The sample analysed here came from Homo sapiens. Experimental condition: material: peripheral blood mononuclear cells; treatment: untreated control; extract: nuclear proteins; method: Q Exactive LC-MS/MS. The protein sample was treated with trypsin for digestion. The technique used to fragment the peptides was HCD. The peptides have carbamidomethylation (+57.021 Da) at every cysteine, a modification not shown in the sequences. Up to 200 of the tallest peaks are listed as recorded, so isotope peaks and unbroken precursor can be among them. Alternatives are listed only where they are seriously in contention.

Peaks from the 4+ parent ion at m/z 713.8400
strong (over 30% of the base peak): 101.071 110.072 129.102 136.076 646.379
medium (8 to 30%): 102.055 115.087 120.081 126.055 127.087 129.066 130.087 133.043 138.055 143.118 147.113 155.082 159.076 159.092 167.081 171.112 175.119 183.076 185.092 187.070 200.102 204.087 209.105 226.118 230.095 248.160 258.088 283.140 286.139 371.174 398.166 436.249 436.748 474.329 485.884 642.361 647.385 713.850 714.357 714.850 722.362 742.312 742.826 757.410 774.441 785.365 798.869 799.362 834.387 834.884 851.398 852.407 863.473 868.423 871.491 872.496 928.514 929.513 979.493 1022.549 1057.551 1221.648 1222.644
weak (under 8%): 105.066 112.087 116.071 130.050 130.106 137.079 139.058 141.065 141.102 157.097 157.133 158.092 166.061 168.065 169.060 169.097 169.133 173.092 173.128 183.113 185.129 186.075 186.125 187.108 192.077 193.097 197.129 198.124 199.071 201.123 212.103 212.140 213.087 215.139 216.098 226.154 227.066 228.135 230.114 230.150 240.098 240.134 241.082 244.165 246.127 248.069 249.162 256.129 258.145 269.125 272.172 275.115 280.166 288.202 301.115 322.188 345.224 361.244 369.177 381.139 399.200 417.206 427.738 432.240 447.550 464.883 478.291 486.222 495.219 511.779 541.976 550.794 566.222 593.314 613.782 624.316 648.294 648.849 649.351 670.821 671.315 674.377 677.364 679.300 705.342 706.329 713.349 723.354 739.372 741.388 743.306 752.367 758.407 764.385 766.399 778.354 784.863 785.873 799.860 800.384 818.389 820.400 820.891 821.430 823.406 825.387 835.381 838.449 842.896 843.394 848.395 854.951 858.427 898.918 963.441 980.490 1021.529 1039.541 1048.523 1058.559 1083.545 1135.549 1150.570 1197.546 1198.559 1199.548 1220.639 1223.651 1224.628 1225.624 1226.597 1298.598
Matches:
- AHLRDEEKSCPCLAQEGPQGDLLTK - 0.90
Modified residues: only the fixed ones | Explained intensity: 41% | Protein: Granulysin (GNLY, P22749) | Position in protein: 34-58
Identified fragments: 101.071 = imm(Q), 102.055 = imm(E), 110.072 = imm(H), 112.087 = imm(R-NH3), 116.071 = y2-NH3²⁺, 129.102 = y1-H2O, 130.087 = y1-NH3, 130.106 = y1-H2O isotope, 133.043 = imm(C(cam)), 147.113 = y1, 209.105 = b2, 230.150 = y2-H2O, 248.160 = y2, 249.162 = y2 isotope, 283.140 = int(GPQ), 286.139 = int(GDL), 301.115 = int(QGD), 322.188 = b3, 361.244 = y3, 371.174 = int(PCL), 398.166 = int(PQGD), 417.206 = b7-H2O²⁺, 427.738 = y8-NH3²⁺, 436.249 = y8²⁺, 436.748 = y8²⁺ isotope, 474.329 = y4, 478.291 = b4, 495.219 = b12³⁺, 593.314 = b5, 613.782 = b10²⁺, 646.379 = y6, 647.385 = y6 isotope, 705.342 = b6-NH3, 713.850 = precursor⁴⁺, 722.362 = b6, 742.312 = b12²⁺, 757.410 = y7-NH3, 758.407 = y7-NH3 isotope, 774.441 = y7, 798.869 = b13²⁺, 823.406 = a7, 825.387 = b14-H2O²⁺, 834.387 = b14²⁺, 834.884 = b14²⁺ isotope, 835.381 = b14²⁺ 2nd isotope, 851.398 = b7, 852.407 = b7 isotope, 871.491 = y8, 872.496 = y8 isotope, 928.514 = y9, 929.513 = y9 isotope, 979.493 = b8, 980.490 = b8 isotope, 1039.541 = y10-H2O, 1048.523 = b9-H2O, 1057.551 = y10, 1058.559 = y10 isotope